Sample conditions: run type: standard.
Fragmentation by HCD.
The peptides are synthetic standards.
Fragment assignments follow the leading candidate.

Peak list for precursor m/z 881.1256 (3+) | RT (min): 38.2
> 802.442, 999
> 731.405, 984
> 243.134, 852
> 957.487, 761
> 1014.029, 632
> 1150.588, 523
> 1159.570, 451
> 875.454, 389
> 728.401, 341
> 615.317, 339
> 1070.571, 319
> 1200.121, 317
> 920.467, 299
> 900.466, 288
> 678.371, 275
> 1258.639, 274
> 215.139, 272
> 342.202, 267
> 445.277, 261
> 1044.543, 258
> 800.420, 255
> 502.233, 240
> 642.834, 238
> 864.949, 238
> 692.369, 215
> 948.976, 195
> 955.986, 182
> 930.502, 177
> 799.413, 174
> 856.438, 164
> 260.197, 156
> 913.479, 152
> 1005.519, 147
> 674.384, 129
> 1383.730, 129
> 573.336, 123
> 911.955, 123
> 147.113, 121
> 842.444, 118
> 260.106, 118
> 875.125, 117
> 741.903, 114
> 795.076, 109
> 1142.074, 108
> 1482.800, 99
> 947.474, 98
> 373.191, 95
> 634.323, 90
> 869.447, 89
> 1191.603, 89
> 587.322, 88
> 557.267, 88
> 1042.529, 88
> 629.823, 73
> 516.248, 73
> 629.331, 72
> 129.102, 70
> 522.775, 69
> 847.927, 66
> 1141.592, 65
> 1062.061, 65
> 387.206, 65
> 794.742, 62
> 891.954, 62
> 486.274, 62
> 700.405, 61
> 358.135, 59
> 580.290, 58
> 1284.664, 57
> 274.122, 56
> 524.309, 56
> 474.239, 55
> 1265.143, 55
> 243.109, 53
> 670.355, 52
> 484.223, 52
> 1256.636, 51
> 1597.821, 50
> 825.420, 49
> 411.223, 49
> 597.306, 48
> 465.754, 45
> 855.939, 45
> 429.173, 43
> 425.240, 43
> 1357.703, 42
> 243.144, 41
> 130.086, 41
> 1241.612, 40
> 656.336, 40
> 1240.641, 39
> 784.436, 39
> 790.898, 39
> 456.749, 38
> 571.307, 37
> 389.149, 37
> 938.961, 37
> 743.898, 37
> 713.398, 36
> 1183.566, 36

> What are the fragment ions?
| m/z | ion |
|---|---|
| 129.102 | y1-H2O |
| 130.086 | y1-NH3 |
| 147.113 | y1 |
| 215.139 | a2 |
| 243.109 | int(NQ) |
| 243.134 | b2 |
| 243.144 | int(NK) |
| 260.106 | int(VC[Carbamidomethyl]) |
| 260.197 | y2 |
| 274.122 | int(C[Carbamidomethyl]L) |
| 342.202 | b3 |
| 358.135 | int(DNQ) |
| 373.191 | int(VC[Carbamidomethyl]L) |
| 387.206 | int(C[Carbamidomethyl]LL) |
| 389.149 | int(EVC[Carbamidomethyl]) |
| 429.173 | int(NAEN) |
| 445.277 | y4 |
| 456.749 | y9-H2O^2+ |
| 465.754 | y9^2+ |
| 474.239 | a4 |
| 484.223 | b4-H2O |
| 486.274 | int(VC[Carbamidomethyl]LL) |
| 502.233 | b4 |
| 522.775 | y10^2+ |
| 573.336 | y5 |
| 580.290 | y11^2+ |
| 587.322 | a5 |
| 597.306 | b5-H2O |
| 615.317 | b5 |
| 629.823 | y12^2+ |
| 634.323 | b11-NH3^2+ |
| 642.834 | b11^2+ |
| 670.355 | y13-H2O^2+ |
| 674.384 | y6 |
| 692.369 | b12^2+ |
| 700.405 | a6 |
| 713.398 | y7-H2O |
| 728.401 | b6 |
| 731.405 | y7 |
| 741.903 | b13^2+ |
| 784.436 | y8-H2O |
| 790.898 | b14-NH3^2+ |
| 799.413 | b14^2+ |
| 800.420 | y15^2+ |
| 802.442 | y8 |
| 825.420 | b7-NH3 |
| 842.444 | b7 |
| 847.927 | b15-NH3^2+ |
| 855.939 | y16-H2O^2+ |
| 856.438 | b15^2+ |
| 864.949 | y16^2+ |
| 875.125 | prec-H2O^3+ |
| 875.454 | prec-NH3^3+ |
| 891.954 | y17-NH3^2+ |
| 900.466 | y17^2+ |
| 911.955 | b16-NH3^2+ |
| 913.479 | b8 |
| 920.467 | b16^2+ |
| 930.502 | y9 |
| 947.474 | b17-NH3^2+ |
| 948.976 | y18-NH3^2+ |
| 955.986 | b17^2+ |
| 957.487 | y18^2+ |
| 1005.519 | y19-NH3^2+ |
| 1014.029 | y19^2+ |
| 1042.529 | b9 |
| 1044.543 | y10 |
| 1062.061 | y20-NH3^2+ |
| 1070.571 | y20^2+ |
| 1141.592 | y21-H2O^2+ |
| 1142.074 | y21-NH3^2+ |
| 1150.588 | y21^2+ |
| 1159.570 | y11 |
| 1200.121 | y22^2+ |
| 1241.612 | y12-NH3 |
| 1258.639 | y12 |
| 1284.664 | b11 |
| 1357.703 | y13 |
| 1383.730 | b12 |
| 1482.800 | b13 |
| 1597.821 | b14 |

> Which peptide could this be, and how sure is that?
LEVC[Carbamidomethyl]LLNAENKVVDNQAGTQGQLK
Chance of being right: 0.99

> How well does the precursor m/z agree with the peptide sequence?
The expected m/z is 881.1253, making the error +0.3 ppm.

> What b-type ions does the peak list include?
b2, b3, b4, b5, b6, b7, b8, b9, b11, b12, b13, b14, b15, b16 and b17.

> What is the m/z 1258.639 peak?
The signal at m/z 1258.639 corresponds to y12, namely the last 12 residues (VDNQAGTQGQLK), charge 1+.